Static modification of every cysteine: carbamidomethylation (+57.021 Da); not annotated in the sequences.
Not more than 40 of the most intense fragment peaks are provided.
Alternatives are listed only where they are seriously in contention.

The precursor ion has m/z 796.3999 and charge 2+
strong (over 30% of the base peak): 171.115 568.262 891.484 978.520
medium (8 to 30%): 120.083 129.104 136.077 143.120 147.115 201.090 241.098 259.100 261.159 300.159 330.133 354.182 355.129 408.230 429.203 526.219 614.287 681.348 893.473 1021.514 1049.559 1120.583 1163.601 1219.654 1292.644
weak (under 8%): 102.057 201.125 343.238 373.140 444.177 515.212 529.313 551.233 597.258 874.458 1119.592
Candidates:
- VAEENASPLLCFNK, fairly high
Modifications: only the fixed ones | Molecular formula: C69H110N18O23S | Monoisotopic mass: 1590.7712 Da | Explained intensity: 81% | Bonds covered: 11 of 13 | From protein: Dihydrofolate synthase/folylpolyglutamate synthase (RAK27_16295, A0AAW9K7N2) | Species: Carnobacterium maltaromaticum
Peak assignments:
102.057: immonium E
120.083: immonium F
129.104: y1-H2O
143.120: a2
147.115: y1
171.115: b2
201.090: int. AE
261.159: y2
300.159: b3
330.133: int. AEE
355.129: int. EEN-H2O
373.140: int. EEN
408.230: y3
429.203: b4
444.177: int. AEEN
526.219: b5-NH3
551.233: y4-NH3
568.262: y4
597.258: b6-NH3
614.287: b6
681.348: y5
874.458: y7-NH3
891.484: y7
978.520: y8
1049.559: y9
1163.601: y10
1292.644: y11

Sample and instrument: The sample: material: bacterial cells; medium: meat simulation medium; time: exponential growth phase. Digested with trypsin. The mass spectrometer used was Q Exactive HF-X, with HCD as the fragmentation method.